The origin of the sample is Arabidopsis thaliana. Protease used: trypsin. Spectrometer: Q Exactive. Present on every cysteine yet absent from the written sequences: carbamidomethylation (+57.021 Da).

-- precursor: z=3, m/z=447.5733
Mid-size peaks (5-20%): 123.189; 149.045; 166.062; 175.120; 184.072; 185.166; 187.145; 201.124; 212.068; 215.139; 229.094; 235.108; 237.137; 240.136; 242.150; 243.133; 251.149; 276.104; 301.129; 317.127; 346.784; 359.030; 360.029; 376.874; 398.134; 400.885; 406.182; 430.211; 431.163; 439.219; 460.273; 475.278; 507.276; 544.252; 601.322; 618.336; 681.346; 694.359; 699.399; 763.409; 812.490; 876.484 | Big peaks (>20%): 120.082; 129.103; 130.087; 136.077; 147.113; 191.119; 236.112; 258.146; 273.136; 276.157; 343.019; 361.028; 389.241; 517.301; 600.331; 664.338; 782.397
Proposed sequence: NNVHLVM[+15.9949]GAIEK [firm]
Modifications: oxidation on M7
Chemical formula: C57H97N17O18S
Explained intensity: 43%
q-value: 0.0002
Measured neutral mass: 1339.698 Da
Interpreted peaks: 129.103 is y1-H2O | 130.087 is y1-NH3 | 147.113 is y1 | 212.068 is b2-NH3 | 229.094 is b2 | 242.150 is int(GAI) | 258.146 is y2-H2O | 276.104 is int(M[+15.9949]GA) | 276.157 is y2 | 389.241 is y3 | 460.273 is y4 | 475.278 is y9-CH4SO(2+) | 507.276 is y9(2+) | 517.301 is y5 | 664.338 is y6 | 763.409 is y7 | 812.490 is y8-CH4SO | 876.484 is y8